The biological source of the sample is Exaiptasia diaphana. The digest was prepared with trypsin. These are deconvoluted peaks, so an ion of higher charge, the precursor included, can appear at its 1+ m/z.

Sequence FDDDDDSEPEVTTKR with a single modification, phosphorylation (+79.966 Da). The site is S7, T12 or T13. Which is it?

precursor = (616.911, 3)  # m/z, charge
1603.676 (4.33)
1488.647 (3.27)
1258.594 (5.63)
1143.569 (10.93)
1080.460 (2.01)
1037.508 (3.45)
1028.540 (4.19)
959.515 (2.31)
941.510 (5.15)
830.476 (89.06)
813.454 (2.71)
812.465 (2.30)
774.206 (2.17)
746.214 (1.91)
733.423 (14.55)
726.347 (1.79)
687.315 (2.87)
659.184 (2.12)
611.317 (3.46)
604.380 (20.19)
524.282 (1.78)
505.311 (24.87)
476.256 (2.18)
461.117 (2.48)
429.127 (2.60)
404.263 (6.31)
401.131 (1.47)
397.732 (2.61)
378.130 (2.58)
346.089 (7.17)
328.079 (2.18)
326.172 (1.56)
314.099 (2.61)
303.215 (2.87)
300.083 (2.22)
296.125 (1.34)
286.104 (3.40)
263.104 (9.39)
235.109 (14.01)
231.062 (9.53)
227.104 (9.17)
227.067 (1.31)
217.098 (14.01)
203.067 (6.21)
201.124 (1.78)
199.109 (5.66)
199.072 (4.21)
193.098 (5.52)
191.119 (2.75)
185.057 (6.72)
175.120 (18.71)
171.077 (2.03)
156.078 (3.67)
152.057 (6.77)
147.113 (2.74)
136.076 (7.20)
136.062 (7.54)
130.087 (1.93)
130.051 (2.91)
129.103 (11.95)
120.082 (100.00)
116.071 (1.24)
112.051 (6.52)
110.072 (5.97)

With the modification at S7, the peptide reads FDDDDDS[+79.9663]EPEVTTKR. y4 at 505.311, y5 at 604.380 and y7 at 830.476: consistent with S7, not with T12. The site that agrees with y4 at 505.311, y5 at 604.380 and y7 at 830.476 is S7 and not T13.

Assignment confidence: almost certain
Fragment annotation: y1 = 175.12, y2 = 303.22, y3 = 404.26, y4 = 505.31, y5 = 604.38, y6 = 733.42, y7 = 830.48, y8 = 959.52, b2 = 263.10, b3 = 378.13, y7-H2O = 812.47, y7-NH3 = 813.45, y8-H2O = 941.51, y9-H3PO4 = 1028.54, y10-H3PO4 = 1143.57, y11-H3PO4 = 1258.59, y12-H3PO4²⁺ = 687.32, y13-H3PO4 = 1488.65, y14-H3PO4 = 1603.68, a2 = 235.11, internal-EP-CO = 199.11, internal-VT = 201.12, internal-DD-CO = 203.07, internal-EP = 227.10, internal-DD = 231.06, internal-PEV = 326.17, internal-DDD = 346.09, internal-DDDD = 461.12, imm. F = 120.08